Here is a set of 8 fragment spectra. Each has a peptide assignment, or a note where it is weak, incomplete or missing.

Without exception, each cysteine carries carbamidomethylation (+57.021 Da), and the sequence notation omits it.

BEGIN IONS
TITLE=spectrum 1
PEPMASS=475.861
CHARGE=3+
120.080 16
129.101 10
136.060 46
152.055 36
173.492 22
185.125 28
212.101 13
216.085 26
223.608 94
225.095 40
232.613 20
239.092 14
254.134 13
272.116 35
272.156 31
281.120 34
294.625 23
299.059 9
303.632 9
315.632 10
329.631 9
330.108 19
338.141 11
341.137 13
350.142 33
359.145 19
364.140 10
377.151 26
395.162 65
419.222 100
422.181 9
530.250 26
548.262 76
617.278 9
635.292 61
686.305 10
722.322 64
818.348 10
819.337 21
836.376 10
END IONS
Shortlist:
1. HSS(ph)TPNSSEFSR(+10) (confidence 50%)
2. HSST(ph)PNSSEFSR(+10) (confidence 45%)
Source protein: Protein SREK1IP1 (SREK1IP1, Q8N9Q2)
Assignments, taking the likeliest candidate: immonium F at 120.080, y1 at 185.125, int. PN at 212.101, b2 at 225.095, y2 at 272.156, b6-H3PO4 2+ at 303.632, int. SEF at 364.140, b4-H3PO4 at 395.162, y3 at 419.222, y4-H2O at 530.250, y4 at 548.262, y5-H2O at 617.278, y5 at 635.292, y6 at 722.322, y7-H2O at 818.348, y7-NH3 at 819.337

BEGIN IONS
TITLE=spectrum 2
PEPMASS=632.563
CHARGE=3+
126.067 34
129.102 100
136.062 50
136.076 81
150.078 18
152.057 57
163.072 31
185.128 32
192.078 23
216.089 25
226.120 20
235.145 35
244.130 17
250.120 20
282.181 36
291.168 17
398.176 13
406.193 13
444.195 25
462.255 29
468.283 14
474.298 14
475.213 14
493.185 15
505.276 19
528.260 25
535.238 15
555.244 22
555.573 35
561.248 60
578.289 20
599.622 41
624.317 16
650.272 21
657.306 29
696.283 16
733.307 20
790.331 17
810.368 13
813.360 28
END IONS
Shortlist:
1. KFDHESS(ph)PGT(ph)DEDKSG (confidence 70%)
2. KFDHES(ph)SPGT(ph)DEDKSG (confidence 25%)
Source protein: Peptidyl-prolyl cis-trans isomerase G (PPIG, Q13427)
Assignments, taking the likeliest candidate: y2 at 163.072, y3 at 291.168, y4 at 406.193, y9-H3PO4 2+ at 444.195, y9 2+ at 493.185, b4 at 528.260, y5 at 535.238, y6 at 650.272, b5 at 657.306, y7-H3PO4 at 733.307, y8-H3PO4 at 790.331, b7-H3PO4 at 813.360

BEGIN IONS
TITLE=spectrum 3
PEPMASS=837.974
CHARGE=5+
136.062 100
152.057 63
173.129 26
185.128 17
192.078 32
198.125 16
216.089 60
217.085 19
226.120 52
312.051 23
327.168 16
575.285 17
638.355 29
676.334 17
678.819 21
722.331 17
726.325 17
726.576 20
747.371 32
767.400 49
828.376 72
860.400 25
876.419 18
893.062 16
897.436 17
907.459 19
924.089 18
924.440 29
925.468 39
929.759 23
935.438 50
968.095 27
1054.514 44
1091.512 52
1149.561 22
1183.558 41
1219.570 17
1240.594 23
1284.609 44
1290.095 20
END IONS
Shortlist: no confident match

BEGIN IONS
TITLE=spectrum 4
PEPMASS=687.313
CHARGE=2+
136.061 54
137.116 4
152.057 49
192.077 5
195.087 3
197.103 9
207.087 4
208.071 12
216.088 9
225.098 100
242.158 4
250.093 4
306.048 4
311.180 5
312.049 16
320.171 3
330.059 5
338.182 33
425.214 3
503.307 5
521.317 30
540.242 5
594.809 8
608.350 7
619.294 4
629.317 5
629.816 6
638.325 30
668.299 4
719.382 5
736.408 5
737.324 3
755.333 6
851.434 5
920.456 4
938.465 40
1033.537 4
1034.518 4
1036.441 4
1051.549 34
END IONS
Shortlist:
1. SHISDQSPLS(ph)SK(+8) (confidence 80%)
2. SHISDQSPLSS(ph)K(+8) (confidence 15%)
Source protein: Lamina-associated polypeptide 2, isoform alpha (TMPO, P42166)
Assignments, taking the likeliest candidate: y1-H2O at 137.116, a2 at 197.103, b2-H2O at 207.087, b2 at 225.098, y2 at 242.158, y3-H3PO4 at 311.180, b3-H2O at 320.171, b3 at 338.182, b4 at 425.214, y5-H3PO4 at 521.317, b5 at 540.242, y11-H3PO4 2+ at 594.809, y6-H3PO4 at 608.350, y5 at 619.294, p-H3PO4 2+ at 638.325, b6 at 668.299, y7-H3PO4 at 736.408, b7-H2O at 737.324, b7 at 755.333, y8-H3PO4 at 851.434, y9-H3PO4 at 938.465, y9 at 1036.441, y10-H3PO4 at 1051.549

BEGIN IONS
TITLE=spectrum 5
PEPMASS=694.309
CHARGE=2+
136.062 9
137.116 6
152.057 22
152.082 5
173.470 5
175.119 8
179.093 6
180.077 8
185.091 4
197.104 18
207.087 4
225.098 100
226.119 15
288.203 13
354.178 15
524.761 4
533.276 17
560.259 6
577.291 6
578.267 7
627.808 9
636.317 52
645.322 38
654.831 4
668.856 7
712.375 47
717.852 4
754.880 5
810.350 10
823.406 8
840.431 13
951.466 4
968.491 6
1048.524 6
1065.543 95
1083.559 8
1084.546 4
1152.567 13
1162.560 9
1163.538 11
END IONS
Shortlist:
1. HSPQQPSNGS(ph)LR (confidence 60%)
2. HSPQQPS(ph)NGSLR (confidence 40%)
Source protein: Tight junction protein 1 (TJP1, Q07157)
Assignments, taking the likeliest candidate: y1 at 175.119, int. SP at 185.091, a2 at 197.104, b2-H2O at 207.087, b2 at 225.098, int. PQ at 226.119, y2 at 288.203, int. PQQ at 354.178, y10-H3PO4 2+ at 533.276, b5-H2O at 560.259, b5 at 578.267, p-H3PO4 2+ at 645.322, y7-H3PO4 at 712.375, y7 at 810.350, y8-H3PO4 at 840.431, y9-H3PO4 at 968.491, y10-H3PO4 at 1065.543, y11-H3PO4 at 1152.567

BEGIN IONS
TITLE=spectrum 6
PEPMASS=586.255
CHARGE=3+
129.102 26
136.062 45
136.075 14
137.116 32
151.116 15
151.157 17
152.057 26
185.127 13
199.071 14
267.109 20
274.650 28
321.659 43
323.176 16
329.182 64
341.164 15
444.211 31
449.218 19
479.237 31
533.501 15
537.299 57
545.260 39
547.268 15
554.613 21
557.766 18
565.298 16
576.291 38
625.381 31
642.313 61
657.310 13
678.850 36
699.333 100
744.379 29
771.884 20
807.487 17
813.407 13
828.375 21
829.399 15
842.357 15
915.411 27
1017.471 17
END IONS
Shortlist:
1. K(+8)DTGS(ph)PPASEGPTDGSR(+10) (confidence 95%)
2. K(+8)DT(ph)GSPPASEGPTDGSR(+10) (confidence 5%)
Modifications: a heavy SILAC label on K1, phosphorylation on S5 and a heavy SILAC label on R17 | Explained intensity: 51% | Cleavages seen: 8 of 16 | Source protein: KICSTOR complex protein ITFG2 (ITFG2, Q969R8) | Residues whose order the peaks leave open: K1-A8, G15-S16
Assignments, taking the likeliest candidate: y1 at 185.127, y6 2+ at 321.659, y3 at 329.182, y7-H2O 2+ at 341.164, y4 at 444.211, b5-H3PO4 at 479.237, y5 at 545.260, b12-H3PO4 2+ at 557.766, b6-H3PO4 at 576.291, y6 at 642.313, y7 at 699.333, b8-H3PO4 at 744.379, y8 at 828.375, b8 at 842.357, y9 at 915.411, b11-H3PO4 at 1017.471

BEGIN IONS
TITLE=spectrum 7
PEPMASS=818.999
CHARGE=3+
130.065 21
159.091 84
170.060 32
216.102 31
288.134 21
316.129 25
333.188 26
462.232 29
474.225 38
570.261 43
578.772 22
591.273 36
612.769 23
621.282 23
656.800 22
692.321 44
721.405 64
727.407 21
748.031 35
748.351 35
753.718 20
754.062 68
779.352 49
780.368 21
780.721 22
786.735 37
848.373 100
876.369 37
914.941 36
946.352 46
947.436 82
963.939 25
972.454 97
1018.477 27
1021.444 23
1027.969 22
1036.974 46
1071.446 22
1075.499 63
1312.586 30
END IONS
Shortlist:
1. WEDGS(ph)RDGVSLGAVS(ph)STEEASR (confidence 45%)
2. WEDGSRDGVS(ph)LGAVS(ph)STEEASR (confidence 45%)
Source protein: Small integral membrane protein 1 (SMIM1, B2RUZ4)
Assignments, taking the likeliest candidate: immonium W at 159.091, a2 at 288.134, b2 at 316.129, y3 at 333.188, y4 at 462.232, y9-H3PO4 2+ at 474.225, y5 at 591.273, b12-H3PO4 2+ at 621.282, b13-H3PO4 2+ at 656.800, y6 at 692.321, y7 at 779.352, y7 13C at 780.368, y8-H3PO4 at 848.373, y8 at 946.352, y9-H3PO4 at 947.436, y19-H3PO4 2+ at 963.939, y10-H3PO4 at 1018.477, y20-H3PO4 2+ at 1021.444, b10-H3PO4 at 1071.446, y11-H3PO4 at 1075.499, b13-H3PO4 at 1312.586

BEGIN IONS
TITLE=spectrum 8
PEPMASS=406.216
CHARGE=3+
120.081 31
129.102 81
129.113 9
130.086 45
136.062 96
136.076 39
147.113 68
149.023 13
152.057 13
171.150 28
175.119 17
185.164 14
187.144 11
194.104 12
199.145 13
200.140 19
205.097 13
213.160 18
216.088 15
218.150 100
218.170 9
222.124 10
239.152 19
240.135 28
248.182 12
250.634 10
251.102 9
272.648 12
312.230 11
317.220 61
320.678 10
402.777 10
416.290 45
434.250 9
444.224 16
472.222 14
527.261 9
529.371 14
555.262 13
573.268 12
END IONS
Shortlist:
1. QKS(ph)YTLVVAK (confidence 55%)
2. QKSYT(ph)LVVAK (confidence 30%)
3. QKSY(ph)TLVVAK (confidence 10%)
Source protein: Band 4.1-like protein 2 (EPB41L2, O43491)
Assignments, taking the likeliest candidate: b2-H2O 2+ at 120.081, y1-H2O at 129.102, y1-NH3 at 130.086, immonium Y at 136.076, y1 at 147.113, int. VV-CO at 171.150, int. LV-CO at 185.164, int. VV at 199.145, y2-H2O at 200.140, int. LV at 213.160, y2 at 218.150, b2-H2O at 239.152, b2-NH3 at 240.135, int. LVV at 312.230, y3 at 317.220, y4 at 416.290, b9-NH3 2+ at 527.261, y5 at 529.371

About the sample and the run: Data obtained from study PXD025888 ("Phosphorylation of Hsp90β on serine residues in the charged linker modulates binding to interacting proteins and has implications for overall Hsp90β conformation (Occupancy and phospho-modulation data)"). The sample is from Homo sapiens. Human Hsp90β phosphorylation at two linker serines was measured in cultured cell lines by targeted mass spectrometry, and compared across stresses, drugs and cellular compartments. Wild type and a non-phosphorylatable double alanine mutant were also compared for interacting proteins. Data acquired on Orbitrap Fusion.